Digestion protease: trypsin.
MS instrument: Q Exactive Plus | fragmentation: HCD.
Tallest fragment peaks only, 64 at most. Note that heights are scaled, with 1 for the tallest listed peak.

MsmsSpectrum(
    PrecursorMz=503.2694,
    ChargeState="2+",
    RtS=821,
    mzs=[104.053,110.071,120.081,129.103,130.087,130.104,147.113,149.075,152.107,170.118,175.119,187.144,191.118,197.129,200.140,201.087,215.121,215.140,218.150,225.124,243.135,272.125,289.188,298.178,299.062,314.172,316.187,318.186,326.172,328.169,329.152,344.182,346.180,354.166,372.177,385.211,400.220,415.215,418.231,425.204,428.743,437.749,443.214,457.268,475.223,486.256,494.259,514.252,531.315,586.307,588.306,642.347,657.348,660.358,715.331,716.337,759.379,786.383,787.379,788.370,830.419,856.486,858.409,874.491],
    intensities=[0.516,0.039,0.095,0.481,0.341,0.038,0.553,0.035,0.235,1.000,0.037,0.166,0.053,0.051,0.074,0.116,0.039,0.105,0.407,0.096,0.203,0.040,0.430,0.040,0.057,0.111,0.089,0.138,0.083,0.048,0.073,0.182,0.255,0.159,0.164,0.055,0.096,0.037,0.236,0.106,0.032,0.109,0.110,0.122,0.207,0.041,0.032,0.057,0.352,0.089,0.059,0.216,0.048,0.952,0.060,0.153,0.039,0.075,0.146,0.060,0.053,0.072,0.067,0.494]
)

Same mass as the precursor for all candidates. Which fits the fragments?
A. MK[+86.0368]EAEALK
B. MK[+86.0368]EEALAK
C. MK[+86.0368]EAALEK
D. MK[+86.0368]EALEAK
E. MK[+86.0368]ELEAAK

Option E. Matched fragment ions of the b and y series: 7 for A, 8 for B, 7 for C, 8 for D and 11 for E.

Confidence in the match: 90%
Assignments: y6 at 660.36, y1 at 147.11, immonium M at 104.05, y7 at 874.49, y1-18 at 129.10, y3 at 289.19, y2 at 218.15, y5 at 531.32, y1-17 at 130.09, b2 at 346.18, y4 at 418.23, y6-18 at 642.35, b3 at 475.22, int EL at 243.14, int K[+86.0368]E at 344.18, int ELE at 372.18, int ELE-18 at 354.17, a2 at 318.19, int K[+86.0368]EL at 457.27, int EA at 201.09, int LEA at 314.17, int ELEA at 443.21, y7^2+ at 437.75, int EL-28 at 215.14, int EL-18 at 225.12, y4-18 at 400.22, int K[+86.0368]ELE at 586.31, int K[+86.0368]E-28 at 316.19, int K[+86.0368]E-18 at 326.17, y2-18 at 200.14, b2-17 at 329.15, y7-18 at 856.49, b4 at 588.31, int LEAA at 385.21, b2-18 at 328.17, int EAA at 272.13, y1-18 M+1 at 130.10, precursor-18^2+ at 494.26, y7-18^2+ at 428.74